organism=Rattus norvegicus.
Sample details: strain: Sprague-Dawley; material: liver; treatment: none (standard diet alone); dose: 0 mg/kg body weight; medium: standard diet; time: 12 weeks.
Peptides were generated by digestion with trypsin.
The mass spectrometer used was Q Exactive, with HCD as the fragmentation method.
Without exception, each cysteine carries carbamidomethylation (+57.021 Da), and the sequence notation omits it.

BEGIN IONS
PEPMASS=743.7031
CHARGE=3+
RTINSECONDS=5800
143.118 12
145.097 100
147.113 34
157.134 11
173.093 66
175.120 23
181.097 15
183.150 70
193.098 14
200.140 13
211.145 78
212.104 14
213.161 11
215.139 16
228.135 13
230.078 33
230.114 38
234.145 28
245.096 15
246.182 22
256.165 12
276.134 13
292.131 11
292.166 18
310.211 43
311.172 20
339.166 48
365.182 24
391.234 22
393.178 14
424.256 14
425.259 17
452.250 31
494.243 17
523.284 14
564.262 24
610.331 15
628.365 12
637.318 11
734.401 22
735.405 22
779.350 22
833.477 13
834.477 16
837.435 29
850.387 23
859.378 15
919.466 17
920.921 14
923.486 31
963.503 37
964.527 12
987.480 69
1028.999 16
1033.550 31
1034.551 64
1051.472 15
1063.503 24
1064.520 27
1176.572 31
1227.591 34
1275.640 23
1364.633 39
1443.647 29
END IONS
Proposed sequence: TAGYYPLVHYTLASQNTDSK [0.99]
PTMs: none | Precursor error: +5.6 ppm | Cleavages seen: 12 of 19 | Protein match: 5'-nucleotidase domain-containing protein 1 (Nt5dc1, A0A9K3Y748) | Residues: 438-457 | Species: Rattus norvegicus | Stretches of unproven order: T1-A2, P6-V8, T11-L12, S14-Q15, N16-D18
Peak identities: 145.10: a2, 147.11: y1, 173.09: b2, 212.10: b3-H2O, 230.11: b3, 234.15: y2, 292.13: internal AGY, 310.21: internal PLV, 365.18: a4, 393.18: b4, 564.26: y5, 610.33: internal PLVHY, 779.35: y7, 837.44: y15^2, 850.39: y8, 1029.00: y18^2, 1064.52: y10, 1227.59: y11, 1364.63: y12